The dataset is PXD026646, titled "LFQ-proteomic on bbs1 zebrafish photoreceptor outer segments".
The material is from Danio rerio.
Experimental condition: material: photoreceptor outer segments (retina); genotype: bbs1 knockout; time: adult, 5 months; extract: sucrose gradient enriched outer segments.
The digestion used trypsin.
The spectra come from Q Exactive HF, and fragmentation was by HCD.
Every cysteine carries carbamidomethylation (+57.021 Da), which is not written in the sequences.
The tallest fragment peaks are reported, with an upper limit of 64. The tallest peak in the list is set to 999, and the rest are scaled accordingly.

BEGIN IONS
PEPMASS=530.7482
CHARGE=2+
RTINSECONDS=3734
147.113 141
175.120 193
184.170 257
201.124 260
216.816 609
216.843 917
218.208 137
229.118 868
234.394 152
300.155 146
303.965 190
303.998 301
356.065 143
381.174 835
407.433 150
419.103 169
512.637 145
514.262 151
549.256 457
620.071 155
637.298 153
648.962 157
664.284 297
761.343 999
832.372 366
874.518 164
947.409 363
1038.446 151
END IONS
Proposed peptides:
- LDAPDWMGR	99%
Modified residues: none
Molecular formula: C46H69N13O14S
Monoisotopic mass: 1059.4808 Da
Precursor error: +1.0 ppm
Intensity explained: 53%
Bonds covered: 6 of 8
Taxon: Danio rerio
Observed mass: 1059.482 Da
Peak annotations:
761.343  y6
229.118  b2
381.174  y6^2+
549.256  y4
832.372  y7
947.409  y8
664.284  y5
201.124  a2
175.120  y1
300.155  b3